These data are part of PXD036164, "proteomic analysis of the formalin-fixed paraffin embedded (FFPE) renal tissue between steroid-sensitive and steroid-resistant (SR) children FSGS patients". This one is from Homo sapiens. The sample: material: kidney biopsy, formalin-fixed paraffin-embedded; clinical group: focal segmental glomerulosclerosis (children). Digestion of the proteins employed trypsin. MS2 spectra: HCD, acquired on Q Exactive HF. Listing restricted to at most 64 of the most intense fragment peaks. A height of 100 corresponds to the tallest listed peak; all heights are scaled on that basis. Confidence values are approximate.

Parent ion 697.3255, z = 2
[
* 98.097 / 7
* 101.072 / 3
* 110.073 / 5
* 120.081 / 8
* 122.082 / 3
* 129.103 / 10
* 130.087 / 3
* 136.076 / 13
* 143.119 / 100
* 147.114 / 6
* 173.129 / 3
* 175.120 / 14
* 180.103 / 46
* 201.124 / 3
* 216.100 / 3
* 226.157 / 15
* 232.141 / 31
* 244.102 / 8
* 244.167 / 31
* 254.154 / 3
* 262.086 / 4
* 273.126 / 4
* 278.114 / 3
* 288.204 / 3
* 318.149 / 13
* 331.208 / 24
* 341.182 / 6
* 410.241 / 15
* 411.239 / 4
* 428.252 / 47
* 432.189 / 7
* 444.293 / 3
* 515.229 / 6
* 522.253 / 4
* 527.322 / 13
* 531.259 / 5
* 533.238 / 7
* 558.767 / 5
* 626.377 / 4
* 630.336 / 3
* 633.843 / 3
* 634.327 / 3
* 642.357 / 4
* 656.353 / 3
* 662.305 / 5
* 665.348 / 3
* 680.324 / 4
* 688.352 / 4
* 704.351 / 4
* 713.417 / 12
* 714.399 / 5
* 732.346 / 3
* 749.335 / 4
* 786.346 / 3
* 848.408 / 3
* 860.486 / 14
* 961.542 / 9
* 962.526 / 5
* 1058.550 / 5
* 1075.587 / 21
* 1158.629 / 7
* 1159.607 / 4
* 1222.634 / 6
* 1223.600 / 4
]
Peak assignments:
ion	m/z
y1 +R	175.120
y2 +G	232.141
y3 +V	331.208
y4 +I	444.293
y6 +HC[Trioxidation]	732.346
y9++ +PTW	558.767
b2 +YN	278.114
Imm-H	110.073
Imm-Y	136.076
First choice: YNPTWHC[Trioxidation]IVGR
How sure: fairly high
Formula: C61H88N18O18S
Intensity explained: 16%
Residues whose order the peaks leave open: Y1-N2, P3-W5, H6-C7